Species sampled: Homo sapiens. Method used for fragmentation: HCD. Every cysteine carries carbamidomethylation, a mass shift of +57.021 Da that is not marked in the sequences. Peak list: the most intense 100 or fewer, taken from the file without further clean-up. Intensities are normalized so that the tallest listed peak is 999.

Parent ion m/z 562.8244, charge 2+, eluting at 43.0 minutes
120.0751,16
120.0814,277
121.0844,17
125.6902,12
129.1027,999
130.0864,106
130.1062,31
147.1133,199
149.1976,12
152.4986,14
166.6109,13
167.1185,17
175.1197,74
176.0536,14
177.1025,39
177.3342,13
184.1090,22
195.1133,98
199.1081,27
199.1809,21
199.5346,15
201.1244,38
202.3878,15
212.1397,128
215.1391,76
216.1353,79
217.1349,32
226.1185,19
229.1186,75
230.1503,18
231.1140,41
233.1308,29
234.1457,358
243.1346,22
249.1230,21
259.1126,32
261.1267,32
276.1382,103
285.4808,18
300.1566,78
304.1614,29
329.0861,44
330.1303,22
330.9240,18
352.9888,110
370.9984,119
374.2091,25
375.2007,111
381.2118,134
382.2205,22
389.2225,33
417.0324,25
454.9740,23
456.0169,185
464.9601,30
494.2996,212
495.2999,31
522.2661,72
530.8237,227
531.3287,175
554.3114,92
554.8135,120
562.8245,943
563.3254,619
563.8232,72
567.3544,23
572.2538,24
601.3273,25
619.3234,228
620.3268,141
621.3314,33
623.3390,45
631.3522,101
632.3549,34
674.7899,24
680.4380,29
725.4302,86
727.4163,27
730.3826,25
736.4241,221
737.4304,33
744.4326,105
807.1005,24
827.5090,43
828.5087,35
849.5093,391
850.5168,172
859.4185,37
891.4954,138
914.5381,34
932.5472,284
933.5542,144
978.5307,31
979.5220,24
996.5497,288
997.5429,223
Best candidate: KM[+15.9949]ILELFSK
Est. probability: 0.99
Modified residues: oxidation on M2
Calculated monoisotopic mass: 1123.6311 Da
Matched intensity: 75%
Backbone bonds with an ion: 8 of 8
Protein: Glutathione S-transferase omega-1 (GSTO1, P78417)
Position in protein: 114-122
Species: Homo sapiens
Explained peaks: 129.1027 = y1-H2O | 562.8245 = p^2 | 563.3254 = p^2 iso1 | 849.5093 = y7 | 234.1457 = y2 | 996.5497 = y8 | 932.5472 = y8-CH4SO | 120.0814 = imm. F | 530.8237 = p-CH4SO^2 | 736.4241 = y6 | 494.2996 = y4 | 147.1133 = y1 | 531.3287 = p-CH4SO^2 iso1 | 850.5168 = y7 iso1 | 933.5542 = y8-CH4SO iso1 | 891.4954 = b7 | 381.2118 = y3 | 212.1397 = b2-CH4SO | 554.8135 = p-NH3^2 iso1 | 130.0864 = y1-NH3 | 744.4326 = b6 | 276.1382 = b2 | 631.3522 = b5 | 554.3114 = p-NH3^2 | 216.1353 = y2-H2O | 215.1391 = int LE-CO | 563.8232 = p^2 iso2 | 623.3390 = y5 | 827.5090 = b7-CH4SO | 828.5087 = b7-CH4SO iso1 | 632.3549 = b5 iso1 | 914.5381 = b8-CH4SO | 389.2225 = b3 | 737.4304 = y6 iso1 | 261.1267 = int M[+15.9949]I | 259.1126 = b2-NH3 | 130.1062 = y1-H2O iso1 | 495.2999 = y4 iso1 | 978.5307 = b8 | 680.4380 = b6-CH4SO | 233.1308 = int M[+15.9949]I-CO | 727.4163 = b6-NH3 | 374.2091 = int M[+15.9949]IL | 979.5220 = y8-NH3 | 567.3544 = b5-CH4SO | 243.1346 = int LE | 121.0844 = imm. F iso1